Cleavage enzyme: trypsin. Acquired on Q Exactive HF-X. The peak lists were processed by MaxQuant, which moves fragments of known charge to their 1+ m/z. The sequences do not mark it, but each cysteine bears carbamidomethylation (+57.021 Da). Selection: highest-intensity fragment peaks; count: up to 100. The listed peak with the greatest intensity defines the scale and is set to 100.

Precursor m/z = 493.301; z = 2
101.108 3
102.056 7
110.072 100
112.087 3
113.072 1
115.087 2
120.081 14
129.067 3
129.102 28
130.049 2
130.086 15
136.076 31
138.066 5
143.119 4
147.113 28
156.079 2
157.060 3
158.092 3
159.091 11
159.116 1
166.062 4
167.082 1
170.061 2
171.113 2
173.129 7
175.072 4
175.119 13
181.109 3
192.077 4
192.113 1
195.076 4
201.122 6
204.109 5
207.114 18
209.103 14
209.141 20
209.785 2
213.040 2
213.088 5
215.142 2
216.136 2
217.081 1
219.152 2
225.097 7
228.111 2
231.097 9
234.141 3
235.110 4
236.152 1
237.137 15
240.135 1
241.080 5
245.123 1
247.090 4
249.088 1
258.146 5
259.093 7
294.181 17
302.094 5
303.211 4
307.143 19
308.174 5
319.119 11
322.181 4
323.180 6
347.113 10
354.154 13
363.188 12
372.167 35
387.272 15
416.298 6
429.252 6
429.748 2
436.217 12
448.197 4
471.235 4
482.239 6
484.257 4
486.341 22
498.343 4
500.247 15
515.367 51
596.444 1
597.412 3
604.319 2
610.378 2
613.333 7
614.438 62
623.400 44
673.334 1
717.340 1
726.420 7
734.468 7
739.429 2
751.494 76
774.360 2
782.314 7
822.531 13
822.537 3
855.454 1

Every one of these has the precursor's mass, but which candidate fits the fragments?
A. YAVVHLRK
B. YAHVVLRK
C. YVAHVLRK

YAHVVLRK (B). Count the b and y ions that match: 6 for A, 10 for B and 6 for C.

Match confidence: 0.99
Matched peaks: y1 (147.113) | y2 (303.211) | y3 (416.298) | y4 (515.367) | y5 (614.438) | y6 (751.494) | y7 (822.531) | b2 (235.110) | b3 (372.167) | b4 (471.235) | y1-H2O (129.102) | y1-NH3 (130.086) | y4-NH3 (498.343) | y5-NH3 (597.412) | y6-NH3 (734.468) | b3-H2O (354.154) | a2 (207.114) | int. AH-CO (181.109) | int. AH (209.103) | int. HV-CO (209.141) | int. HV (237.137) | int. AHV (308.174) | K immonium (101.108) | H immonium (110.072) | R-NH3 immonium (112.087) | Y immonium (136.076)